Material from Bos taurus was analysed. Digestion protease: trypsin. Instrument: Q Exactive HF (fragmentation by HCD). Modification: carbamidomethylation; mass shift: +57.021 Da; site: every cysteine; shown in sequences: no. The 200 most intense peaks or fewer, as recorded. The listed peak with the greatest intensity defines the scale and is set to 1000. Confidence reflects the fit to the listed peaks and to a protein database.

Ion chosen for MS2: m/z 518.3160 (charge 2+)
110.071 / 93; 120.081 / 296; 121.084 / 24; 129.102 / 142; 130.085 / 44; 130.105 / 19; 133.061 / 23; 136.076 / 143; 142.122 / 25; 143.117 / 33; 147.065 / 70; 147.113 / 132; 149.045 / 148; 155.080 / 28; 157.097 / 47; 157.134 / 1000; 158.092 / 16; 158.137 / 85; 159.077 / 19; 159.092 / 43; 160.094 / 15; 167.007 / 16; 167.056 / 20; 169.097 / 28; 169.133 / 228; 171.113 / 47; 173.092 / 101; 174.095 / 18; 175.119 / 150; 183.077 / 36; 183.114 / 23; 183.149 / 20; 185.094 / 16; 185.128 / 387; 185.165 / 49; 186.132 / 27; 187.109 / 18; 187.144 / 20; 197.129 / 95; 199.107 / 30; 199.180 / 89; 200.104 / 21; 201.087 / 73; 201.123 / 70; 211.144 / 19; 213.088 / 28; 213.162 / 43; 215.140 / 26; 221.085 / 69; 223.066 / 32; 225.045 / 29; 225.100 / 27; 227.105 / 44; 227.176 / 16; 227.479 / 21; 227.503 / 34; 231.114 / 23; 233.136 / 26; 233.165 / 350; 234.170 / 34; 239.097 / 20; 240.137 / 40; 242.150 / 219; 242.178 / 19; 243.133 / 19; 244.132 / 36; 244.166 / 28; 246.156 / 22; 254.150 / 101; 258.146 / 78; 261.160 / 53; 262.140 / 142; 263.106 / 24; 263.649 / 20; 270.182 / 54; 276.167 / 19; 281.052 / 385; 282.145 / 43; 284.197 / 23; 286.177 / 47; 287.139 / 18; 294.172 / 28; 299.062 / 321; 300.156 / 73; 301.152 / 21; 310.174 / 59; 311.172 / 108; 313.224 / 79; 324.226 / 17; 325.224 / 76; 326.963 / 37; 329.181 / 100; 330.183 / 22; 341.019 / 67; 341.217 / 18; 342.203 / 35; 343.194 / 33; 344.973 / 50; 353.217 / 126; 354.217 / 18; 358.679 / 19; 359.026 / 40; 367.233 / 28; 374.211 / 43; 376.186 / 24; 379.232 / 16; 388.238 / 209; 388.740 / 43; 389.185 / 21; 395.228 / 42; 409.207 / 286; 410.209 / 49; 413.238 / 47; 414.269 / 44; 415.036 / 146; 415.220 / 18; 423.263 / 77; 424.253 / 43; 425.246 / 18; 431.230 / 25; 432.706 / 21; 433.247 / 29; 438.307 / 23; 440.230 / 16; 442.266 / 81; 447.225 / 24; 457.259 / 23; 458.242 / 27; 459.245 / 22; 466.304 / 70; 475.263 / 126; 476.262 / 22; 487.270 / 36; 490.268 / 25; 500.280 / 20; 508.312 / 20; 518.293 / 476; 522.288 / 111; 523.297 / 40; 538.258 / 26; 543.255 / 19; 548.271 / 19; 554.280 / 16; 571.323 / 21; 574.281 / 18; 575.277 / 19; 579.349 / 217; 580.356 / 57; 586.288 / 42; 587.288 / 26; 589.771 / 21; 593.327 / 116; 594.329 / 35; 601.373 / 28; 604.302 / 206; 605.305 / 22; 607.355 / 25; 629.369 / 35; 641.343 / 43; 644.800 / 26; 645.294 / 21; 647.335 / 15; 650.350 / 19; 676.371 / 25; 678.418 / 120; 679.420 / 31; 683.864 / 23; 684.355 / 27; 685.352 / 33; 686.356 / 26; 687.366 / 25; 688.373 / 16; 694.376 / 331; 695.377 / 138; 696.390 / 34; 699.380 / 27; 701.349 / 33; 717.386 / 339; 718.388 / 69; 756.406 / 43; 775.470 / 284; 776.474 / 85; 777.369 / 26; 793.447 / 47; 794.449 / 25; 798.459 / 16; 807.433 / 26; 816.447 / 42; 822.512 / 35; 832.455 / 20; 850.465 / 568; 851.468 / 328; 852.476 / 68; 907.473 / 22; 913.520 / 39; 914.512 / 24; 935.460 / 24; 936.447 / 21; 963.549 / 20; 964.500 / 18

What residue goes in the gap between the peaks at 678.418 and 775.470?
Gap 97.052: proline (P), residue mass 97.053.

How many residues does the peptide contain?
It contains 9 residues.

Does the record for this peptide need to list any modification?
No, nothing to report.

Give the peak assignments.
147.113 y1+
310.174 y2+
423.263 y3+
579.349 y5+
678.418 y6+
775.470 y7+
388.238 y7++
261.160 b2+
129.102 y1-H2O+
130.085 y1-NH3+
233.165 a2+
120.081 imm F
136.076 imm Y
121.084 imm F M+1
130.105 y1-H2O+ M+1
234.170 a2+ M+1
388.740 y7++ M+1
580.356 y5+ M+1
679.420 y6+ M+1
776.474 y7+ M+1

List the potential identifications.
FLPVGVLYK
Confidence: 0.99

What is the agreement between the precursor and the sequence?
m/z (calc) = 518.3155; error = +1.0 ppm.

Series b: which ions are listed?
b2.

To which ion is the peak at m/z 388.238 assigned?
m/z 388.238: y7++, the last 7 residues (PVGVLYK), charge 2+.

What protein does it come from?
6-pyruvoyl tetrahydrobiopterin synthase (A0A3Q1MA59), residues 121 to 129; number of other genes with the same peptide: 1.